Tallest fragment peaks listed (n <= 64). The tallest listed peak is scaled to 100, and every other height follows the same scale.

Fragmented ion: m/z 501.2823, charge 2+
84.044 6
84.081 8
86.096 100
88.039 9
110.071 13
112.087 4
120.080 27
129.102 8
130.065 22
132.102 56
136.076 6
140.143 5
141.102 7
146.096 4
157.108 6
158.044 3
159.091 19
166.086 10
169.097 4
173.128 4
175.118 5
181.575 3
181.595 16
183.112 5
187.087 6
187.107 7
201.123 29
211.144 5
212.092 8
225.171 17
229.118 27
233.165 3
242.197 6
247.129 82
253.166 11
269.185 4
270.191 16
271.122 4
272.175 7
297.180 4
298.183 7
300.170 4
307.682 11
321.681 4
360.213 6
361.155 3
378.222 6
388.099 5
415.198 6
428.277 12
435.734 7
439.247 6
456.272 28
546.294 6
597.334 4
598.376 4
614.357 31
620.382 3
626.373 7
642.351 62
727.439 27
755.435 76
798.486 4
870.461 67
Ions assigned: 132.102 = y1, 247.129 = y2, 360.213 = y3, 546.294 = y4, 270.191 = b2, 456.272 = b3, 642.351 = b4, 321.681 = b4^2, 755.435 = b5, 378.222 = b5^2, 870.461 = b6, 435.734 = b6^2, 229.118 = y2-H2O, 253.166 = b2-NH3, 439.247 = b3-NH3, 242.197 = a2, 428.277 = a3, 614.357 = a4, 727.439 = a5, 272.175 = internal-LW-CO, 300.170 = internal-LW, 415.198 = internal-WLD, 86.096 = immonium L/I, 88.039 = immonium D, 112.087 = immonium R-NH3, 159.091 = immonium W
Proposed peptides:
  RLWWLDL (0.95)
Theoretical neutral mass: 1000.5494 Da | Mass error: +0.6 ppm | Intensity explained: 70% | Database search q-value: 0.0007 | From protein: Hemopexin (HPX, P02790) | Species: Homo sapiens | Observed mass: 1000.550 Da | Residues the ladder does not order: R1-L2

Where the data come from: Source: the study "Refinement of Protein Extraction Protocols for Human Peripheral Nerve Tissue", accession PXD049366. This one is from Homo sapiens. Experimental condition: material: sural nerve tissue, fresh frozen; extract: RIPA buffer then 8 M urea, Bullet Blender; dose: 10000 µg tissue. Peptides were produced with trypsin as the protease. For these measurements the instrument was Orbitrap Eclipse and fragmentation was done by HCD.